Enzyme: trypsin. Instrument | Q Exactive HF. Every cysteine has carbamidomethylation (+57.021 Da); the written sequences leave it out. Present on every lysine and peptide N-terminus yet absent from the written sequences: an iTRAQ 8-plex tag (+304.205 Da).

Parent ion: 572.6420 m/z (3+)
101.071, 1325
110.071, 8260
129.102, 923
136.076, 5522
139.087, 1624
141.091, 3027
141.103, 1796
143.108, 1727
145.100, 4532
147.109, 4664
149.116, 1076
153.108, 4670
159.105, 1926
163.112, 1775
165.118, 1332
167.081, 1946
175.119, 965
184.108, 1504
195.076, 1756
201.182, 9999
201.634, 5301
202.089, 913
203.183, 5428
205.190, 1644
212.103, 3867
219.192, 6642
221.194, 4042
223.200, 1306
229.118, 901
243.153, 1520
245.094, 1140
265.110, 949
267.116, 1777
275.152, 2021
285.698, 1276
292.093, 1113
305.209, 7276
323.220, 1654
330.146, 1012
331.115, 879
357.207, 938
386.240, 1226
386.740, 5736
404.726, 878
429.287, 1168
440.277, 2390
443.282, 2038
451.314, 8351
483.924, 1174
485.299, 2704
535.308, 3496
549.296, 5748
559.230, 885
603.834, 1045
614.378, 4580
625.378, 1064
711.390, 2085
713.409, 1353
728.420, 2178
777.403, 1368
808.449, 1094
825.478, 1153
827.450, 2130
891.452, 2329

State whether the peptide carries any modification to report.
Yes. Mods: oxidation on M2.

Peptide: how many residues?
A total of 9 residues.

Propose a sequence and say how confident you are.
* PM[Oxidation]IDNPNYK [0.90]
* P[Oxidation]MIDNPNYK [0.10]

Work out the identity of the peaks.
* 451.314 = y1
* 614.378 = y2
* 728.420 = y3
* 825.478 = y4
* 549.296 = b2
* 777.403 = b4
* 891.452 = b5
* 711.390 = y3-NH3
* 808.449 = y4-NH3
* 404.726 = y4-NH3(2+)
* 485.299 = b2-CH4SO
* 713.409 = b4-CH4SO
* 827.450 = b5-CH4SO
* 136.076 = imm(Y)
* 305.209 = whole tag

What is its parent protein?
Calnexin (CANX, A0A452DM15), residues 373 to 381 (shared; other genes: 2).

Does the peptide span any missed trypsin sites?
No site was missed.

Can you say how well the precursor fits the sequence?
The computed m/z is 572.6464; the error is therefore -7.7 ppm.

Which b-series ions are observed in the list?
b2, b4 and b5.